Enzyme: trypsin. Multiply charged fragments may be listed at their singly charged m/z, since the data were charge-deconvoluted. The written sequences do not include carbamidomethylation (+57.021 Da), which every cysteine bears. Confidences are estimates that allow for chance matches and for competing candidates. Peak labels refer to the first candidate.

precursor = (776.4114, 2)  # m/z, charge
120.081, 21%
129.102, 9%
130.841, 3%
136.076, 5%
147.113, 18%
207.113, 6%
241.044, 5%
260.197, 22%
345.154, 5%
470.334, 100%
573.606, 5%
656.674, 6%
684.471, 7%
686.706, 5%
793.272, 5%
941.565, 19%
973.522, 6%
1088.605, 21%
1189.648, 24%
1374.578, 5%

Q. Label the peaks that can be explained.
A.
147.113	y1
260.197	y2
470.334	y4
684.471	y6
941.565	y8
1088.605	y9
1189.648	y10
129.102	y1-18
345.154	b3-18
207.113	a2
120.081	Imm-F

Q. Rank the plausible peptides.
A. FSQTM[Oxidation]EQTLPLLK
Assignment confidence: 0.99
Runners-up: -

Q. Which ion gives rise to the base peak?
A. m/z: 470.334 | Ion: y4 | Description: the last 4 residues (PLLK), charge 1+

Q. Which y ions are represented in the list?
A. y1, y2, y4, y6, y8, y9 and y10.

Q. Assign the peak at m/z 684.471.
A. At m/z 684.471 the ion is y6, which denotes the last 6 residues (TLPLLK), charge 1+.

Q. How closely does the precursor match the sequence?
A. theoretical_mz=776.4080; error=+4.4 ppm.